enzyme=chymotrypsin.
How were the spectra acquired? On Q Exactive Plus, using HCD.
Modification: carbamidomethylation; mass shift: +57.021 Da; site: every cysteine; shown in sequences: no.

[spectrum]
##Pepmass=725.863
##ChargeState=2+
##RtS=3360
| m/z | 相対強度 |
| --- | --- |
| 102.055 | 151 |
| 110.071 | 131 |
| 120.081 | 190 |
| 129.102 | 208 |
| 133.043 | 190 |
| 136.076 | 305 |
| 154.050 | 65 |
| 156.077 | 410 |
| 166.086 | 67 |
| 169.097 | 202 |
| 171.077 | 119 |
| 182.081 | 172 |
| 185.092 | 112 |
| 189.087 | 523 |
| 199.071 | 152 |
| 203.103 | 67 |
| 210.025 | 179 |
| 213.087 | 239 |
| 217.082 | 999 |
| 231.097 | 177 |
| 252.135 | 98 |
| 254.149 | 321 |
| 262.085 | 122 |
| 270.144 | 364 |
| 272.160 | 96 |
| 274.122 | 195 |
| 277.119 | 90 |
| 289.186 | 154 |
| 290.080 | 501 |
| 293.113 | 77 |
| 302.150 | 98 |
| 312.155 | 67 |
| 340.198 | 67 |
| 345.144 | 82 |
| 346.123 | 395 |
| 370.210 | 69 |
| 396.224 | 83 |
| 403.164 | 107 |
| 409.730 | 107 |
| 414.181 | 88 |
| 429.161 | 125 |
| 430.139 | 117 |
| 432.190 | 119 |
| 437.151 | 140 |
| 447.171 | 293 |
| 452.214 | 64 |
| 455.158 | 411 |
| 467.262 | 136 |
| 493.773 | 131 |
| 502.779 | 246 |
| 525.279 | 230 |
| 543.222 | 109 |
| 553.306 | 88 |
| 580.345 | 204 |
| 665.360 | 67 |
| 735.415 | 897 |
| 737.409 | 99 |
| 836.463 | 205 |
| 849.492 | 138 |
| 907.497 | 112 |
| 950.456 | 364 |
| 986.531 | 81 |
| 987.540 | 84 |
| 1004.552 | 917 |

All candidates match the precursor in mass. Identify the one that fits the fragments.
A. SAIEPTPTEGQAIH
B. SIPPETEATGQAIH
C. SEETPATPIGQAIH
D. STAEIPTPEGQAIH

It's C: SEETPATPIGQAIH. Counting the matched b and y ions gives 4 for A, 3 for B, 12 for C and 4 for D.

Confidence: very high, 99%
Annotation:
156.077,y1
340.198,y3
525.279,y5
735.415,y7
836.463,y8
907.497,y9
1004.552,y10
502.779,y10++
553.306,y11++
217.082,b2
346.123,b3
447.171,b4
409.730,y8-H2O++
986.531,y10-H2O
493.773,y10-H2O++
199.071,b2-H2O
429.161,b4-H2O
189.087,a2
169.097,PA internal
203.103,ET-CO internal
213.087,ET-H2O internal
231.097,ET internal
252.135,TPA-H2O internal
270.144,TPA internal
370.210,IGQA internal
396.224,PIGQ internal
467.262,PIGQA internal
580.345,PIGQAI internal
102.055,imm E
110.071,imm H
987.540,y10-H2O M+1